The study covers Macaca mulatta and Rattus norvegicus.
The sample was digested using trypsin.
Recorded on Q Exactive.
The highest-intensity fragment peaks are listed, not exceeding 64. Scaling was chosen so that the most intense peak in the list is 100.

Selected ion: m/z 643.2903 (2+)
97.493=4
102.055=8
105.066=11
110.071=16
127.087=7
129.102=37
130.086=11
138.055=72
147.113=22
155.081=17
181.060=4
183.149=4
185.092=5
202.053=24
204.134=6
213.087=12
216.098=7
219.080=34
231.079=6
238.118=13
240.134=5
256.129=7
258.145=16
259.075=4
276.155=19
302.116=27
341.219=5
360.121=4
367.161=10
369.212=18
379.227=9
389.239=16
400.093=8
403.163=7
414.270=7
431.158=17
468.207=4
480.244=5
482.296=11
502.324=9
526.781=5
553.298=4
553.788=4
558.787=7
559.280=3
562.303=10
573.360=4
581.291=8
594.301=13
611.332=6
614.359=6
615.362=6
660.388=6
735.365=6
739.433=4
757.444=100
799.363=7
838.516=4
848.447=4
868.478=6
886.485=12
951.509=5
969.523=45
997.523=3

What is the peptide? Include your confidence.
AM[Oxidation]T[Phospho]EPSALIEK (prob. 0.99)

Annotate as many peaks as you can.
y7 757.444
y9-H3PO4 969.523
y1-H2O 129.102
b2 219.080
b3-H3PO4 302.116
y1 147.113
y2 276.155
int PSAL 369.212
b4-H3PO4 431.158
b2-CH4SO 155.081
y2-H2O 258.145
y3 389.239
p-H3PO4++ 594.301
int PSA-H2O 238.118
y8 886.485
y1-NH3 130.086
int PSALI 482.296
y4 502.324
y7++ 379.227
b3 400.093
imm. E 102.055
b8-H3PO4 799.363
y10-H3PO4++ 558.787
int PSA 256.129
y8-H2O 868.478
y6 660.388
int PS 185.092
y5 573.360
y7-H2O 739.433

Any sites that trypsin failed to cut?
None.

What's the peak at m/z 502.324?
m/z 502.324 is labelled y4, which refers to the last 4 residues (LIEK), charge 1+.